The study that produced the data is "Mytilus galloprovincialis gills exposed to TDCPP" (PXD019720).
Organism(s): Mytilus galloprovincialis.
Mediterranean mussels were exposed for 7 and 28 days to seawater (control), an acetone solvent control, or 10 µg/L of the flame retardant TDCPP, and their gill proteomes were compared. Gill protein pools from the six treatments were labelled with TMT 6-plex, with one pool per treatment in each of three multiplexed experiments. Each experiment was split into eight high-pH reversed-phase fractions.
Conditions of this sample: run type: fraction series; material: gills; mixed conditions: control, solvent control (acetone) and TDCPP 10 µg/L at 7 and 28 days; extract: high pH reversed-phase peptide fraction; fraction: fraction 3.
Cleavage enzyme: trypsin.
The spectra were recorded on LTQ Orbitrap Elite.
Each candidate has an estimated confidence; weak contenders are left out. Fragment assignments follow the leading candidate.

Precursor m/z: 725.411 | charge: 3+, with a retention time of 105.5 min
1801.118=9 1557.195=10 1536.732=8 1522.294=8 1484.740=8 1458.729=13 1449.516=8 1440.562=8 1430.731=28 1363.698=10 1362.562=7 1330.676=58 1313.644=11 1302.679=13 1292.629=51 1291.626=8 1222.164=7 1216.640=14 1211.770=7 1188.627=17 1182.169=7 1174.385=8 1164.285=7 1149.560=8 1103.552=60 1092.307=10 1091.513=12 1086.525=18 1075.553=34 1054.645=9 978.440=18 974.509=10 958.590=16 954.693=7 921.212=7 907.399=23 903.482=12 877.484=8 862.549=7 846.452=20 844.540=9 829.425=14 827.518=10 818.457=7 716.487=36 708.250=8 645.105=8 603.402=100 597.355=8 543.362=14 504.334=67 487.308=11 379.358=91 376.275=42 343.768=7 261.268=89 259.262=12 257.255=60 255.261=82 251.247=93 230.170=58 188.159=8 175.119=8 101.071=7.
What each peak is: 376.28 y1, 504.33 y2, 603.40 y3, 716.49 y4, 844.54 y5, 958.59 y6, 846.45 b5, 974.51 b6, 1103.55 b7, 1216.64 b8, 1330.68 b9, 1458.73 b10, 487.31 y2-NH3, 827.52 y5-NH3, 1054.65 y7-NH3, 829.43 b5-NH3, 1086.53 b7-NH3, 1313.64 b9-NH3, 818.46 a5, 1075.55 a7, 1302.68 a9, 101.07 immonium Q, 230.17 cleaved tag
Proposed peptide: [TMT6plex]-RTETEQELNQIVQK[TMT6plex]
How sure: 0.99
PTMs: a TMT 6/10/11-plex tag on the N-terminus and a TMT 6/10/11-plex tag on K14; Elemental formula: C87[13C]8H162N24[15N]2O31; Theoretical neutral mass: 2173.2108 Da; Neutral mass: 2173.211 Da